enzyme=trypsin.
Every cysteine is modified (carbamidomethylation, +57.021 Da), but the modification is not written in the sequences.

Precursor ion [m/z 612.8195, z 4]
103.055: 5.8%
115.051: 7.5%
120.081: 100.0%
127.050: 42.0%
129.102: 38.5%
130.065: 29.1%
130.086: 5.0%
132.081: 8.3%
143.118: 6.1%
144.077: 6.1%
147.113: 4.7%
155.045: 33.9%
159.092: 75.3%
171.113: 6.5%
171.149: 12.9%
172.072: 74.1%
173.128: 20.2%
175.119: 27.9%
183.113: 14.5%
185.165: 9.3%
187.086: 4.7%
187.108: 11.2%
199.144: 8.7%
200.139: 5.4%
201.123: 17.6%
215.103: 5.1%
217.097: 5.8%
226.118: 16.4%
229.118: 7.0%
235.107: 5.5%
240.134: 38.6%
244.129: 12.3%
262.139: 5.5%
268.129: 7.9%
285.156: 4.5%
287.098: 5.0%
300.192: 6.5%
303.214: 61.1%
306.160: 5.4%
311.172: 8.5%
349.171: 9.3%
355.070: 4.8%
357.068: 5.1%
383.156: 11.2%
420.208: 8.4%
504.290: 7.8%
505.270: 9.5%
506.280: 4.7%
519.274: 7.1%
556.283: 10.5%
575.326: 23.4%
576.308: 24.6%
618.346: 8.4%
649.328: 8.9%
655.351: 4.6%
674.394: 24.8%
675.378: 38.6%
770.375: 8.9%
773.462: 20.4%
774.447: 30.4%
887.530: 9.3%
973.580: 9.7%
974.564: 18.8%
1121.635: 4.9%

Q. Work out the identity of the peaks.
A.
y1 +R	175.119
y2 +K	303.214
y4 +SD	505.270
y5 +A	576.308
y6 +V	675.378
y7 +V	774.447
y8 +I	887.530
y9 +S	974.564
y10 +F	1121.635
b2 +GN	172.072
b3 +L	285.156
b2-NH3	155.045
b3-NH3	268.129
b4-NH3	383.156
a2	144.077
int. VA-CO	143.118
int. VA	171.113
int. VV-CO	171.149
int. SI-CO	173.128
int. SI-H2O	183.113
int. DV-CO	187.108
int. VV	199.144
int. SI	201.123
int. DV	215.103
int. FS-H2O	217.097
int. LD	229.118
int. FS	235.107
int. DK	244.129
int. NGD	287.098
int. SIV	300.192
imm. F	120.081
imm. W	159.092

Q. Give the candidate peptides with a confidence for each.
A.
1. GNLDVDKLNGDWFSIVVASDKR, probability 99%

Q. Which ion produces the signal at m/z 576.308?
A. The peak at m/z 576.308 is the ion y5, which here means the last 5 residues (ASDKR), charge 1+.

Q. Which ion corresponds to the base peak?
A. m/z 120.081, ion imm. F, the immonium ion of phenylalanine.